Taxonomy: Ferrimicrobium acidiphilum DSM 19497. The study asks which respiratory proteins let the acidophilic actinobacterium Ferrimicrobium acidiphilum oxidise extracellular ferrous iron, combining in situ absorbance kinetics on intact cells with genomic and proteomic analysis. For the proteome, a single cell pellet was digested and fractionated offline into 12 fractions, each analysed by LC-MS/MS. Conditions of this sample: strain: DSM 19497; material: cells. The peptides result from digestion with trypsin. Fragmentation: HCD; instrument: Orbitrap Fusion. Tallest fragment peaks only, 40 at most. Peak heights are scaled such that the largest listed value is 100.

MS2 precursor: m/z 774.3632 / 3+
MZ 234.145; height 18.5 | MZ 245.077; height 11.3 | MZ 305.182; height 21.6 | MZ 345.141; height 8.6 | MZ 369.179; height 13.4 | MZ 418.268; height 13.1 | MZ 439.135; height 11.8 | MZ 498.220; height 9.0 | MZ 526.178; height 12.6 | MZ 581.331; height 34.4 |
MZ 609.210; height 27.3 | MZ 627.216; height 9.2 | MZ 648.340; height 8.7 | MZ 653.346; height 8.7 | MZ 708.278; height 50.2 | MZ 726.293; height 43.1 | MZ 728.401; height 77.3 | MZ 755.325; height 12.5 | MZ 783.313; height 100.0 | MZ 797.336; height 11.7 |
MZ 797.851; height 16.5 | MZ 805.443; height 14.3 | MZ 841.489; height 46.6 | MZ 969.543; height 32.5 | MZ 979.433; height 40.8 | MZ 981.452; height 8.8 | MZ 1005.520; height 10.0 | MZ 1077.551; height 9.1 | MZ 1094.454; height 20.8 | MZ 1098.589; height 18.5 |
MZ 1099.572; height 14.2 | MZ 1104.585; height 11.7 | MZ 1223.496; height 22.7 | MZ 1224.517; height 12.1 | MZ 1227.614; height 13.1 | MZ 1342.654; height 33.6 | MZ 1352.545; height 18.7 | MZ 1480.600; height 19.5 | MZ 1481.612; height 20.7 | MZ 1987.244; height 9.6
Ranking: {"C(+39.99)SHASTVGPVDEEQLFYLASK": "fair"}
Ions assigned:
y2: 234.145
y3: 305.182
y4: 418.268
y5: 581.331
y6: 728.401
y7: 841.489
y8: 969.543
y9: 1098.589
y10: 1227.614
y11: 1342.654
b4: 439.135
b5: 526.178
b6: 627.216
b7: 726.293
b8: 783.313
b10: 979.433
b11: 1094.454
b12: 1223.496
b13: 1352.545
b14: 1480.600
b15 2+: 797.336
b6-H2O: 609.210
b7-H2O: 708.278
internal-DE: 245.077
internal-GPVD: 369.179
b14 isotope: 1481.612